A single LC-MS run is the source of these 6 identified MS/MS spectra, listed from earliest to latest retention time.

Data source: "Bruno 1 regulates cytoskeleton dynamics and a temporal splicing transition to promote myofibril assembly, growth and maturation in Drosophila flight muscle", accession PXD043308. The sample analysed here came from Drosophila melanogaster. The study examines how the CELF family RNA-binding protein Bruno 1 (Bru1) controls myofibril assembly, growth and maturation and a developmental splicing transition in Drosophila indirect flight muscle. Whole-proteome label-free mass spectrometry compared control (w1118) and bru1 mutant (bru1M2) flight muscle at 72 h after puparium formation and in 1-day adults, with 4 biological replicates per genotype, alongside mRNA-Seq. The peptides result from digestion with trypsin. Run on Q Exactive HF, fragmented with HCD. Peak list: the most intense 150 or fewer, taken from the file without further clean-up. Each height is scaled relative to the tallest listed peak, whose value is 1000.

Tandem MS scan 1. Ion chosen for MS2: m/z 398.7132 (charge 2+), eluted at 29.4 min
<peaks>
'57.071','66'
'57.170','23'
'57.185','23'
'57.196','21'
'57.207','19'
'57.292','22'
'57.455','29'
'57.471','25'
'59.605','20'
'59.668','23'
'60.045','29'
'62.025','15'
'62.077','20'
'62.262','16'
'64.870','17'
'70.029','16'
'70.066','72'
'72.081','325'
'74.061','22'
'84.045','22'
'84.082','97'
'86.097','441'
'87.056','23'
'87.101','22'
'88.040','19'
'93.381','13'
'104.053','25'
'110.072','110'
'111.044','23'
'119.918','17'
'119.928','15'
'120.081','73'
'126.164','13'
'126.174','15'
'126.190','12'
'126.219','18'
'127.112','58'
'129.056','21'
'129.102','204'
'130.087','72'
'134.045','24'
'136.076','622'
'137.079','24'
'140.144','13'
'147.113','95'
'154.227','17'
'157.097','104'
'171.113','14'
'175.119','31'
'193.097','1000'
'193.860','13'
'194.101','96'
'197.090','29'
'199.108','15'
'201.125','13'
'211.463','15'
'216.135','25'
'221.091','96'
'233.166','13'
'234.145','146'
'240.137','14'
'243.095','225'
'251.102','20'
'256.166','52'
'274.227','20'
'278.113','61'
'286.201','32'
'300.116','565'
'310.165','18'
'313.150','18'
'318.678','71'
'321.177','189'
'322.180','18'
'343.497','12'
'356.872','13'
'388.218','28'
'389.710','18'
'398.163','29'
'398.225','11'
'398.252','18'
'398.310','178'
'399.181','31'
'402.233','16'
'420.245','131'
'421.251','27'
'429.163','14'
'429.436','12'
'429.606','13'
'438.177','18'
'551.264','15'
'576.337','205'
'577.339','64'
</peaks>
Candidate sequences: {"GYGVVSSK": "99%"}
Elemental formula: C35H57N9O12 | Calculated mass: 795.4127 Da | Order not fixed by the main ion series: G1-Y2
Interpreted peaks: Imm-S = 60.045, Imm-V = 72.081, Imm-K-NH3 = 84.082, y1-H2O = 129.102, y1-NH3 = 130.087, Imm-Y = 136.076, Imm-Y isotope = 137.079, y1 = 147.113, internal GV = 157.097, a2 = 193.097, a2 isotope = 194.101, y2-H2O = 216.135, b2 = 221.091, y2 = 234.145, internal GVV = 256.166, b3 = 278.113, y3 = 321.177, y3 isotope = 322.180, p-H2O 2+ = 389.710, y4-H2O = 402.233, y4 = 420.245, y4 isotope = 421.251, y6 = 576.337, y6 isotope = 577.339

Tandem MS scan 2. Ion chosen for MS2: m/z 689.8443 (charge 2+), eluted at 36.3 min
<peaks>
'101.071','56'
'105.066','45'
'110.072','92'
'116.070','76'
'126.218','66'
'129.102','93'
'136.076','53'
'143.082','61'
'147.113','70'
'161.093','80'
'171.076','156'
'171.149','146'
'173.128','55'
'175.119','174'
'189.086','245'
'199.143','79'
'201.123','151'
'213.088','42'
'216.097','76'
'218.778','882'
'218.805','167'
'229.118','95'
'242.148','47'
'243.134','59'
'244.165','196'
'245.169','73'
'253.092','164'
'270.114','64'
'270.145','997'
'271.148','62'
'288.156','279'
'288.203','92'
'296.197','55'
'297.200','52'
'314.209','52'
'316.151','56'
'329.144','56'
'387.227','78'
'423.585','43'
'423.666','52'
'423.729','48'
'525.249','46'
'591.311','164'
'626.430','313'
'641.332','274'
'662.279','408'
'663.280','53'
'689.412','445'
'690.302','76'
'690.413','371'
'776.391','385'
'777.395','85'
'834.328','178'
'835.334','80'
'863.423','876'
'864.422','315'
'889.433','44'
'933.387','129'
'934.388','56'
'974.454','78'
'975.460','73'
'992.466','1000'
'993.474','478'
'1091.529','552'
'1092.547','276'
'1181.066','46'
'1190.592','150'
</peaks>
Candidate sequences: {"STVVESGQSSEIR": "99%"}
Elemental formula: C55H95N17O24 | Calculated mass: 1377.6736 Da | Source protein: Protein Obscurin (Obsc, A8DYP0) | Position in protein: 611-623 | Order not fixed by the main ion series: S1-T2, G7-Q8, S9-E11
Interpreted peaks: Imm-Q = 101.071, a2 = 161.093, b2-H2O = 171.076, internal VV-CO = 171.149, internal TV-CO = 173.128, y1 = 175.119, b2 = 189.086, internal VV = 199.143, internal TV = 201.123, internal QS = 216.097, internal VE = 229.118, internal EI = 243.134, b3-H2O = 270.145, b3-H2O isotope = 271.148, b3 = 288.156, y2 = 288.203, internal VES = 316.151, b4 = 387.227, y5 = 591.311, y7 = 776.391, y7 isotope = 777.395, y8 = 863.423, y8 isotope = 864.422, y9-H2O = 974.454, y9-H2O isotope = 975.460, y9 = 992.466, y9 isotope = 993.474, y10 = 1091.529, y11 = 1190.592

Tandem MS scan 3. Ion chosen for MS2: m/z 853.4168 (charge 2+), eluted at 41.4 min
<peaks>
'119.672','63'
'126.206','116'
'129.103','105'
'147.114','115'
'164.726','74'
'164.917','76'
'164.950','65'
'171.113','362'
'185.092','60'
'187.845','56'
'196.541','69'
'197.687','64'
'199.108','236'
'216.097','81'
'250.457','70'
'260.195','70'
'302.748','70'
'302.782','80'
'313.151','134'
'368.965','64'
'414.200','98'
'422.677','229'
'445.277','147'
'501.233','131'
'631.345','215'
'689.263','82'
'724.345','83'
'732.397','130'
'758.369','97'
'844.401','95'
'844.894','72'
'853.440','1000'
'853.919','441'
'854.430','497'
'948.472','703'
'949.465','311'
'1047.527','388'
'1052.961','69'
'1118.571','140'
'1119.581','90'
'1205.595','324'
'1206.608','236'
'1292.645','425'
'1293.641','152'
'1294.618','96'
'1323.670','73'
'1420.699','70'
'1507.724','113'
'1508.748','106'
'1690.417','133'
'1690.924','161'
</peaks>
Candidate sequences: {"TPSQSSAVSETGENALK": "99%"}
Elemental formula: C69H116N20O30 | Calculated mass: 1704.8166 Da | Source protein: Vesicle transport protein USE1 (Use1, Q9VSU7) | Position in protein: 81-97 | Order not fixed by the main ion series: T1-P2, S9-E10, G12-E13, N14-A15
Interpreted peaks: y1-H2O = 129.103, y1 = 147.114, a2 = 171.113, internal PS = 185.092, b2 = 199.108, internal SQ = 216.097, y2 = 260.195, internal PSQ = 313.151, b4 = 414.200, y4 = 445.277, b5 = 501.233, y6 = 631.345, y7 = 732.397, b8 = 758.369, p-H2O 2+ = 844.401, y9 = 948.472, y10 = 1047.527, y11 = 1118.571, y11 isotope = 1119.581, y12 = 1205.595, y12 isotope = 1206.608, y13 = 1292.645, y13 isotope = 1293.641, y14 = 1420.699, y15 = 1507.724

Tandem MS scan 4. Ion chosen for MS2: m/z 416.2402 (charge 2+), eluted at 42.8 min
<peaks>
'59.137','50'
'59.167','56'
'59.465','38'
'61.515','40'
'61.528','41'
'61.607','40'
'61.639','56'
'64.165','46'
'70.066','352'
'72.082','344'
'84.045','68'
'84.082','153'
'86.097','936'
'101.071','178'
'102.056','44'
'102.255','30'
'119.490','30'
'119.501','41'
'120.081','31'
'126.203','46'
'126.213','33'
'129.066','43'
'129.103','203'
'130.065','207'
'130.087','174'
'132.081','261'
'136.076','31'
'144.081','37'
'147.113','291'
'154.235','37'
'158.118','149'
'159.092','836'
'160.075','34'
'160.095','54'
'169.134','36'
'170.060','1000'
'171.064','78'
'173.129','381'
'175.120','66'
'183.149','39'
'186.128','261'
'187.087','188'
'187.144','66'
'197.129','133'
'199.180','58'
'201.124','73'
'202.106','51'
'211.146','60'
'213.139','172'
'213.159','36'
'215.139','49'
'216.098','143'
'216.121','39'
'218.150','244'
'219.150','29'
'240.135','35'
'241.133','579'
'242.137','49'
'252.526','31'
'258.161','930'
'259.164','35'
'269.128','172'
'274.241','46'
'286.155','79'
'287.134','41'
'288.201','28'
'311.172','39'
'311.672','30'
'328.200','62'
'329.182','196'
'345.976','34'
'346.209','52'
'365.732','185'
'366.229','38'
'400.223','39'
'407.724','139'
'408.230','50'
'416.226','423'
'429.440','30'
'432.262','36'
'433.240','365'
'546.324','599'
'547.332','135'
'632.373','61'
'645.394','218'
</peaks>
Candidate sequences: {"WVLSQAK": "99%"}
Elemental formula: C39H62N10O10 | Calculated mass: 830.4650 Da | Order not fixed by the main ion series: none
Interpreted peaks: Imm-V = 72.082, Imm-Q-NH3 = 84.045, Imm-K-NH3 = 84.082, Imm-L/I = 86.097, Imm-Q = 101.071, y1-H2O = 129.103, y1-NH3 = 130.087, y1 = 147.113, Imm-W = 159.092, Imm-W isotope = 160.095, y2-NH3 = 201.124, internal VL = 213.159, internal SQ = 216.098, y2 = 218.150, a2 = 258.161, a2 isotope = 259.164, b2 = 286.155, internal SQA = 287.134, y3-H2O = 328.200, y3-NH3 = 329.182, y3 = 346.209, p-NH3 2+ = 407.724, y4 = 433.240, y5 = 546.324, y5 isotope = 547.332, y6 = 645.394

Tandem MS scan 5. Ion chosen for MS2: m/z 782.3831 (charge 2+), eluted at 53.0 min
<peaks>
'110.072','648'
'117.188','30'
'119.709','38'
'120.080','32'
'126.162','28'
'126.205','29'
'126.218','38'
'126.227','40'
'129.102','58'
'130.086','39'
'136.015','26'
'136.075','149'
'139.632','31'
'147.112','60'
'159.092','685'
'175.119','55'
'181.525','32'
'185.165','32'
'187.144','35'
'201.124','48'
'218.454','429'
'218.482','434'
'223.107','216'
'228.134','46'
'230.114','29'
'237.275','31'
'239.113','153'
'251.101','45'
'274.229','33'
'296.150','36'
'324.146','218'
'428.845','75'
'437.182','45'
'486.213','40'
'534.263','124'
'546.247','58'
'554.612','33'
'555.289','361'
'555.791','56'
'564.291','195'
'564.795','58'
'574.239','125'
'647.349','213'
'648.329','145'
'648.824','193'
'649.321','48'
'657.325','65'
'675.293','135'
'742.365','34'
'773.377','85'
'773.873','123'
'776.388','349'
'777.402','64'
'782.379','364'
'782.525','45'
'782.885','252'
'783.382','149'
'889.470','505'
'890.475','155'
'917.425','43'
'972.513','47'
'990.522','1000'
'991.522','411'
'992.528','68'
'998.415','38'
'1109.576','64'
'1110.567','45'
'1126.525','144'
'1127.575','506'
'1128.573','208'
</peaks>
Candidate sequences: {"SYWHTLEINTSGR": "99%"}
Elemental formula: C69H102N20O22 | Calculated mass: 1562.7478 Da | Source protein: Large ribosomal subunit protein uL18m (mRpL18, Q9XY36) | Position in protein: 58-70 | Order not fixed by the main ion series: S1-Y2, N9-G12
Interpreted peaks: Imm-H = 110.072, Imm-Y = 136.075, Imm-W = 159.092, y1 = 175.119, a2 = 223.107, internal IN = 228.134, internal HT = 239.113, b2 = 251.101, internal WH-CO = 296.150, internal WH = 324.146, b3 = 437.182, y5 = 534.263, a4 = 546.247, y10-H2O 2+ = 555.289, y10-H2O 2+ isotope = 555.791, y10 2+ = 564.291, y10 2+ isotope = 564.795, b4 = 574.239, y6 = 647.349, y11-H2O 2+ = 648.329, y11-NH3 2+ = 648.824, y11-NH3 2+ isotope = 649.321, y11 2+ = 657.325, b5 = 675.293, p-H2O 2+ = 773.377, p-NH3 2+ = 773.873, y7 = 776.388, p 2+ = 782.379, p 2+ isotope = 782.885, p 2+ 2nd isotope = 783.382, y8 = 889.470, y8 isotope = 890.475, b7 = 917.425, y9-H2O = 972.513, y9 = 990.522, y9 isotope = 991.522, y9 2nd isotope = 992.528, y10-H2O = 1109.576, b9-H2O = 1126.525, y10 = 1127.575, y10 isotope = 1128.573

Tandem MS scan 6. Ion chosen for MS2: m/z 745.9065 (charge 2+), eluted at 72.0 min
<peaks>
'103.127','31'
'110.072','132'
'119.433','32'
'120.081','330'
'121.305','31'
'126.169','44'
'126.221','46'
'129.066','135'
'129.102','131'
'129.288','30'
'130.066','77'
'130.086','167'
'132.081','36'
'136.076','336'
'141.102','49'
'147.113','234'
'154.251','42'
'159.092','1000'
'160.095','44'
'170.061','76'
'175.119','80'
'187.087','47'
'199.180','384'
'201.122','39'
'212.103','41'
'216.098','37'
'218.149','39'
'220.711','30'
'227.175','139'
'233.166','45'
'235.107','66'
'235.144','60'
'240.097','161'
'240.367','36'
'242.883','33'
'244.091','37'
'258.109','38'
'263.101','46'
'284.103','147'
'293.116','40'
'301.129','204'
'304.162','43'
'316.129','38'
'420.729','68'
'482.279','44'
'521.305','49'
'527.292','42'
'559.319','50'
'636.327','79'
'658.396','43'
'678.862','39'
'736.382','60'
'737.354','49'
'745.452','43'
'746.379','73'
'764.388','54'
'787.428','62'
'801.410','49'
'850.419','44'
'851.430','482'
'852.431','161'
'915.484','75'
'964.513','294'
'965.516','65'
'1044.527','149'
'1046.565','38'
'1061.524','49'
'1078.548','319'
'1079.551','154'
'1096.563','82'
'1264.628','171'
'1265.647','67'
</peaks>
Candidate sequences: {"LLWNLSQDNFLK": "99%"}
Elemental formula: C70H107N17O19 | Calculated mass: 1489.7929 Da | Source protein: Muscle-specific protein 300 kDa, isoform G (Msp300, M9MRJ4) | Position in protein: 9067-9078 | Order not fixed by the main ion series: N9-L11
Interpreted peaks: Imm-F = 120.081, y1-H2O = 129.102, y1-NH3 = 130.086, y1 = 147.113, Imm-W = 159.092, Imm-W isotope = 160.095, a2 = 199.180, internal LS = 201.122, internal SQ = 216.098, b2 = 227.175, internal QD = 244.091, internal WN = 301.129, y4 = 521.305, b4 = 527.292, y5 = 636.327, y6 = 764.388, y7 = 851.430, y7 isotope = 852.431, y8 = 964.513, y8 isotope = 965.516, y9-NH3 = 1061.524, y9 = 1078.548, y9 isotope = 1079.551, y10 = 1264.628
Likely co-fragmented peptide: DFWEQEVAAIER [z=2] - y1 = 175.119, b2 = 263.101, y2 = 304.162, y5 = 559.319, y7 = 787.428, y8 = 915.484, y9 = 1044.527